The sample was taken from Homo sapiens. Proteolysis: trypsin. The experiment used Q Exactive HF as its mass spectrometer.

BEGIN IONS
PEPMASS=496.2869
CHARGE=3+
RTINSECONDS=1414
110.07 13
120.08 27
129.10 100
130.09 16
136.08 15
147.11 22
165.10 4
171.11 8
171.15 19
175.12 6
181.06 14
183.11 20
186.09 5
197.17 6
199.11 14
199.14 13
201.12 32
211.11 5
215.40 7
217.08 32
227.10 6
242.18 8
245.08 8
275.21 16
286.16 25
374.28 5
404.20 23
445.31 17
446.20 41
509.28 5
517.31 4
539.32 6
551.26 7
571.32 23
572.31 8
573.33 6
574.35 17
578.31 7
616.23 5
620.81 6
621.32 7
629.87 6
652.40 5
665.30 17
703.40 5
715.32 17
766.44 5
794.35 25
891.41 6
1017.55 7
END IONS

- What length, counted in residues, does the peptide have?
  13 residues.

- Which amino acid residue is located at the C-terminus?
  Lysine (K).

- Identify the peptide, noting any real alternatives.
  EVLKSLNEEAVKK
Estimated confidence: 0.99

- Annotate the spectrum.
  129.10: y1-18 | 201.12: a2 | 147.11: y1 | 445.31: y4 | 574.35: y5 | 275.21: y2 | 130.09: y1-17 | 1017.55: y9 | 629.87: y11(2+) | 539.32: b5-18 | 573.33: y10(2+) | 703.40: y6 | 374.28: y3 | 652.40: b6-18 | 766.44: b7-18 | 509.28: y9(2+) | 211.11: b2-18
Probably co-isolated: TPENFPC[+57.0215]K, charge 2, m/z 496.73; its peaks: 199.11: b2 | 404.20: y3 | 551.26: y4 | 665.30: y5 | 794.35: y6